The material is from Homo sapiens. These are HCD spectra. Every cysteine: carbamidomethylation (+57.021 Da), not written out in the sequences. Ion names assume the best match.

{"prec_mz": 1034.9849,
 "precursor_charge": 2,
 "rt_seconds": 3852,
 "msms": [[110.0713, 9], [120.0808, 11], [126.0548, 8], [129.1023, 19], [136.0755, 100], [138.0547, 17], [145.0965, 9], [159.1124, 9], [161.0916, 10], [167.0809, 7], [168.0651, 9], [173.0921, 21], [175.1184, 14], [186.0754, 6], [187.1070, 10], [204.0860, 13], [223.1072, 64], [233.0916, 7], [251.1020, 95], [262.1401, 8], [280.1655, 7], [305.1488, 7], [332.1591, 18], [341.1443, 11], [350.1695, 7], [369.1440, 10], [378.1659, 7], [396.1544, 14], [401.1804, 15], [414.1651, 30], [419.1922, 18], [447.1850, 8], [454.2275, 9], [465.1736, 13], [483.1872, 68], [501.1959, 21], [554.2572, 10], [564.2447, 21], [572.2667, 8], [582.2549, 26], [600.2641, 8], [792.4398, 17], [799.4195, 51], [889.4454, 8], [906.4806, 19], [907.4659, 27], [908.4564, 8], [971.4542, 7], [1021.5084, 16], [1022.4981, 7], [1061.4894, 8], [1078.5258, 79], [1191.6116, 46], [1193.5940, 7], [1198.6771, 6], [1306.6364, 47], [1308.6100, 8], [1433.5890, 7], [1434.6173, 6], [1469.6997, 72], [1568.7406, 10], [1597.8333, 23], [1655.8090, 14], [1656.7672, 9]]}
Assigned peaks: 161.0916 y2, 262.1401 y3, 792.4398 y8, 907.4659 y9, 454.2275 y9²⁺, 1021.5084 y10, 1078.5258 y11, 1191.6116 y12, 1306.6364 y13, 1469.6997 y14, 1655.8090 y16, 251.1020 b2, 414.1651 b3, 501.1959 b4, 600.2641 b5, 889.4454 y9-H2O, 1061.4894 y11-NH3, 233.0916 b2-H2O, 396.1544 b3-H2O, 483.1872 b4-H2O, 582.2549 b5-H2O, 223.1072 a2, 572.2667 a5, 145.0965 int AT-CO, 159.1124 int SV-CO, 173.0921 int AT, 187.1070 int SV, 332.1591 int YSV-H2O, 350.1695 int YSV, 378.1659 int VYD, 120.0808 imm. F, 136.0755 imm. Y
Candidates, best first:
1) SYYSVYDLGNN(+0.98)RVGFATAA (confident, 98%)
Calculated monoisotopic mass: 2067.9538 Da
Precursor mass error: +0.7 ppm
Intensity explained: 70%
Backbone bonds with an ion: 12 of 18
Protein: Gastricsin (PGC, P20142)
Residues: 370-388
Taxon: Homo sapiens
Measured neutral mass: 2067.955 Da
Order not fixed by the main ion series: S1-Y2, R12-A16